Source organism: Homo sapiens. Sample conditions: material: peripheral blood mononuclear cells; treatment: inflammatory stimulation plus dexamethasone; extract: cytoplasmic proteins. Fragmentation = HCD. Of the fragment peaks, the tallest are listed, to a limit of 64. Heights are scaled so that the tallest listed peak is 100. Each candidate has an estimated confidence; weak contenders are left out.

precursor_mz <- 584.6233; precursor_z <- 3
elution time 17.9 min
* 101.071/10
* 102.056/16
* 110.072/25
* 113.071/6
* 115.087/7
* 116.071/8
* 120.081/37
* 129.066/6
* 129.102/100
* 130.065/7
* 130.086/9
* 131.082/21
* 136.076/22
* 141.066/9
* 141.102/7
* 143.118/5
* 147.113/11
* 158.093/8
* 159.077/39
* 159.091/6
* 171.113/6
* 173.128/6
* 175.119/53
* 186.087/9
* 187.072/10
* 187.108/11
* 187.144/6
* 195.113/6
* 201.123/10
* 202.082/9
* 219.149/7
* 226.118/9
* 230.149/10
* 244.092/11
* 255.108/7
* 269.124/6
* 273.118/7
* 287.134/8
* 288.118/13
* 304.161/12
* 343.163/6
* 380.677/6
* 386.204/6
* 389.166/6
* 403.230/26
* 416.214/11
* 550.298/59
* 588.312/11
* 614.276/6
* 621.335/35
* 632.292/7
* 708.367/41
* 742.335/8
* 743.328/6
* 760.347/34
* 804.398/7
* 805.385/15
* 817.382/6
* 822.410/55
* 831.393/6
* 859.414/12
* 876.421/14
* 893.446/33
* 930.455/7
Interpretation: TGETKDQVANSAFVER (prob. 0.99)
Monoisotopic mass: 1750.8486 Da
From protein: Heat shock protein HSP 90-alpha (HSP90AA1, P07900)
Protein's organism: Homo sapiens
Measured neutral mass: 1750.848 Da
Residues whose order the peaks leave open: T1-G2, K5-D6
Peak labels:
* 101.071/10 imm. Q
* 102.056/16 imm. E
* 110.072/25 unassigned
* 113.071/6 unassigned
* 115.087/7 unassigned
* 116.071/8 unassigned
* 120.081/37 imm. F
* 129.066/6 unassigned
* 129.102/100 unassigned
* 130.065/7 unassigned
* 130.086/9 unassigned
* 131.082/21 a2
* 136.076/22 unassigned
* 141.066/9 b2-H2O
* 141.102/7 unassigned
* 143.118/5 internal-VA-CO
* 147.113/11 unassigned
* 158.093/8 y1-NH3
* 159.077/39 b2
* 159.091/6 unassigned
* 171.113/6 internal-VA
* 173.128/6 unassigned
* 175.119/53 y1
* 186.087/9 internal-AN
* 187.072/10 internal-GE
* 187.108/11 unassigned
* 187.144/6 unassigned
* 195.113/6 unassigned
* 201.123/10 unassigned
* 202.082/9 internal-NS
* 219.149/7 unassigned
* 226.118/9 unassigned
* 230.149/10 internal-TK
* 244.092/11 internal-DQ
* 255.108/7 internal-ANS-H2O
* 269.124/6 unassigned
* 273.118/7 internal-ANS
* 287.134/8 y2-NH3
* 288.118/13 b3
* 304.161/12 y2
* 343.163/6 internal-DQV
* 380.677/6 b7++
* 386.204/6 y3-NH3
* 389.166/6 b4
* 403.230/26 y3
* 416.214/11 internal-GETK
* 550.298/59 y4
* 588.312/11 unassigned
* 614.276/6 b6-H2O
* 621.335/35 y5
* 632.292/7 b6
* 708.367/41 y6
* 742.335/8 b7-H2O
* 743.328/6 unassigned
* 760.347/34 b7
* 804.398/7 y7-H2O
* 805.385/15 y7-NH3
* 817.382/6 unassigned
* 822.410/55 y7
* 831.393/6 unassigned
* 859.414/12 b8
* 876.421/14 y8-NH3
* 893.446/33 y8
* 930.455/7 b9